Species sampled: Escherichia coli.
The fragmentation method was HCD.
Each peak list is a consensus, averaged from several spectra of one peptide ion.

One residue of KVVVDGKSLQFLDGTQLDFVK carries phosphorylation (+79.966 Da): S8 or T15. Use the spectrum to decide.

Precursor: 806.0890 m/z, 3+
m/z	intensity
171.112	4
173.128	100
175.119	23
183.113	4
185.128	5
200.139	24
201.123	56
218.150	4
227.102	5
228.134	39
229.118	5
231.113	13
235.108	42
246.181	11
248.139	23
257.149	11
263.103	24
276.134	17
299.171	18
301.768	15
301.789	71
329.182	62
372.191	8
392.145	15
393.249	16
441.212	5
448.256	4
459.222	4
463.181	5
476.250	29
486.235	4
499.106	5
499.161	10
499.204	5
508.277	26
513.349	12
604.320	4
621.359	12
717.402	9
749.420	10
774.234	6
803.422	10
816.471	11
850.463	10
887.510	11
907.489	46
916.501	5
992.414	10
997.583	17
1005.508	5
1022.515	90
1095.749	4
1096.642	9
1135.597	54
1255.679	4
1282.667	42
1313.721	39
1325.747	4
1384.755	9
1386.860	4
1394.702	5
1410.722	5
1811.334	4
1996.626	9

y8 at 907.489, y9 at 1022.515 and y11 at 1282.667: consistent with S8, not with T15. Site: S8. Peptide: KVVVDGKS(ph)LQFLDGTQLDFVK.

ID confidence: 99%
Annotation: y2 = 246.181, y3 = 393.249, y4 = 508.277, y5 = 621.359, y6 = 749.420, y7 = 850.463, y8 = 907.489, y9 = 1022.515, y10 = 1135.597, y11 = 1282.667, y12 = 1410.722